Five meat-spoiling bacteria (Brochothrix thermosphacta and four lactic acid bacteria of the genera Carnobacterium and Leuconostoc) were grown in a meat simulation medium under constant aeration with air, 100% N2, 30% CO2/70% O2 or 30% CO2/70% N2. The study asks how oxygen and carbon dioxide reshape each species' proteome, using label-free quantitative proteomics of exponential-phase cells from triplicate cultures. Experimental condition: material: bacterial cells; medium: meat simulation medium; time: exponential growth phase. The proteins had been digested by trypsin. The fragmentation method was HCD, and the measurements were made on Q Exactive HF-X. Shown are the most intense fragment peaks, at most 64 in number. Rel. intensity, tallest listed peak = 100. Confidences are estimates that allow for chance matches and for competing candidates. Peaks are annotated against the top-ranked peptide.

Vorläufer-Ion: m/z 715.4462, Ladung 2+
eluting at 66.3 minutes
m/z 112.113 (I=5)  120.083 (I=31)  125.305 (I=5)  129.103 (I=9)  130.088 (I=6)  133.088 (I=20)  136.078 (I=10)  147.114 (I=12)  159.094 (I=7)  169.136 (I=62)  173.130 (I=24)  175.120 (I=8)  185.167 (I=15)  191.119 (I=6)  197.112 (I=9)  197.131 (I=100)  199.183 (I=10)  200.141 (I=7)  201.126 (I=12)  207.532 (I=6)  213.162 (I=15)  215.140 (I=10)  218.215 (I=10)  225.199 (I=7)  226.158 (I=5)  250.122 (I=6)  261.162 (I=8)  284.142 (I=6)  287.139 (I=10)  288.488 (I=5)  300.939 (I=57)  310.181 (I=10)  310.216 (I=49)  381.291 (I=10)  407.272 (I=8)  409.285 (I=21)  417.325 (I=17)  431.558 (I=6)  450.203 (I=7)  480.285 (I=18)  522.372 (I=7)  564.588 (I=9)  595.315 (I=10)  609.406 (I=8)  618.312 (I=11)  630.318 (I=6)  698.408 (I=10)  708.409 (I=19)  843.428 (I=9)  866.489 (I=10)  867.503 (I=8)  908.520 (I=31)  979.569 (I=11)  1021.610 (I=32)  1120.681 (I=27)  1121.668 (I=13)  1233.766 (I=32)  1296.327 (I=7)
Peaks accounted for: 147.11 y1, 310.18 y2, 480.29 y4, 595.32 y5, 708.41 y6, 908.52 y8, 1021.61 y9, 1120.68 y10, 1233.77 y11, 197.13 b2, 310.22 b3, 409.29 b4, 522.37 b5, 609.41 b6, 129.10 y1-H2O, 130.09 y1-NH3, 169.14 a2, 381.29 a4, 173.13 int(LS-CO), 185.17 int(VI-CO), 201.13 int(LS), 213.16 int(VI), 136.08 imm. Y
Match: PVIVLSLIDGIYK, 99%
Modified residues: none
Formula: C69H116N14O18
Calculated mass: 1428.8592 Da
Precursor error: +13.0 ppm
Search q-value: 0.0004
Stretches of unproven order: P1-V2, G10-I11